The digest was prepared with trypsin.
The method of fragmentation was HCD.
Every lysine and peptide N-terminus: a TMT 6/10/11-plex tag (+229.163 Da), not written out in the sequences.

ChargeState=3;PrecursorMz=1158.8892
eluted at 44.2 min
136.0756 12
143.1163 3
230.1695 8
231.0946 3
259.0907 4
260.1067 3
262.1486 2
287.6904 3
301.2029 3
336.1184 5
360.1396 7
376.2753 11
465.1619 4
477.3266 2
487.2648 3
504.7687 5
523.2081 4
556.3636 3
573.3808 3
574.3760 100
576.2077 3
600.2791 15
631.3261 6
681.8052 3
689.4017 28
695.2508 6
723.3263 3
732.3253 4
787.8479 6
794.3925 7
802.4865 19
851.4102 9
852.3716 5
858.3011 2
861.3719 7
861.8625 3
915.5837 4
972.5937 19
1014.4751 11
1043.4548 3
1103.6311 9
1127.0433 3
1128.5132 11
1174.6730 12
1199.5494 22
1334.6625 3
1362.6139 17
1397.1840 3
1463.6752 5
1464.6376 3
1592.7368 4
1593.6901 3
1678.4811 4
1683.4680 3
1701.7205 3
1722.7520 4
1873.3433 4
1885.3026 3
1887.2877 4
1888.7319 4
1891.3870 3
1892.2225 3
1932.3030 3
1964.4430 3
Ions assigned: 574.38 (y(3)), 689.40 (y(4)), 1199.55 (b(10)), 802.49 (y(5)), 972.59 (y(7)), 1362.61 (b(11)), 136.08 (Imm-Y), 1174.67 (y(9)), 1014.48 (b(8)), 376.28 (y(1)), 1128.51 (b(9)), 1103.63 (y(8)), 851.41 (b(7)), 230.17 (intact tag), 794.39 (b(6)), 360.14 (internal-TEE), 631.33 (b(5)), 336.12 (internal-YGD), 1463.68 (b(12)), 259.09 (internal-EE), 915.58 (y(6)), 465.16 (internal-EYGD), 556.36 (y(3)-H2O), 487.26 (b(3)), 301.20 (b(1)), 260.11 (internal-AMG), 287.69 (y(3)(2+)), 477.33 (y(2))
First choice: AGEGSYGYNAYTEEYGDMIAMGILDPTK (highly likely)
Modifications: only the fixed ones
Molecular formula: C148[13C]8H234N32[15N]2O51S2
Calculated monoisotopic mass: 3473.6413 Da
Error: +1.3 ppm
Matched intensity: 72%
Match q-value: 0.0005
Measured neutral mass: 3473.646 Da